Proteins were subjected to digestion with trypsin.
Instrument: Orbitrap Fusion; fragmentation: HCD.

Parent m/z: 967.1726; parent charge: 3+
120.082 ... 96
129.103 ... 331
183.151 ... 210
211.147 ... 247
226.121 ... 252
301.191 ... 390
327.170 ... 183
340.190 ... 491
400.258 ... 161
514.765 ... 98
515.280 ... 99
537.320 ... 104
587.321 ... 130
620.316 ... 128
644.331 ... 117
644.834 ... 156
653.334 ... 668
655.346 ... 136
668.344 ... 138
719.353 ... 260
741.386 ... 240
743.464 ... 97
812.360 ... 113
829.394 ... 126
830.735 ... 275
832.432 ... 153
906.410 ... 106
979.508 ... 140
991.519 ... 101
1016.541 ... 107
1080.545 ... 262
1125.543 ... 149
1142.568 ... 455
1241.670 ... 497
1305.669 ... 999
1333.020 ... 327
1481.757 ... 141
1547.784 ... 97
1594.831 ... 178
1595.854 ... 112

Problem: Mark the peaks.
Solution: 120.08 imm. F, 129.10 y1-H2O, 183.15 int. PI-CO, 211.15 int. PI, 226.12 int. PQ, 301.19 y3, 327.17 int. PQT, 340.19 int. PLE, 400.26 y4, 514.77 b9^2, 515.28 y5, 587.32 int. PQTFI, 620.32 b11^2, 644.33 y12-H2O^2, 644.83 y12-NH3^2, 653.33 y12^2, 655.35 y7-CH4SO, 668.34 b12-NH3^2, 719.35 y7, 741.39 b13^2, 832.43 y8, 979.51 y9, 1080.55 y10, 1125.54 b10-NH3, 1142.57 b10, 1241.67 y12-CH4SO, 1305.67 y12, 1481.76 b13, 1547.78 y14, 1594.83 b14

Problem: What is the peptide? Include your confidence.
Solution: NAKPIFNNENPLEIPQTFIGM[+15.9949]DVGPK
Chance of being right: 99%

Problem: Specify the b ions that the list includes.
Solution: b9, b10, b11, b13 and b14.

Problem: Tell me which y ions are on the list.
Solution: y3, y4, y5, y7, y8, y9, y10, y12 and y14.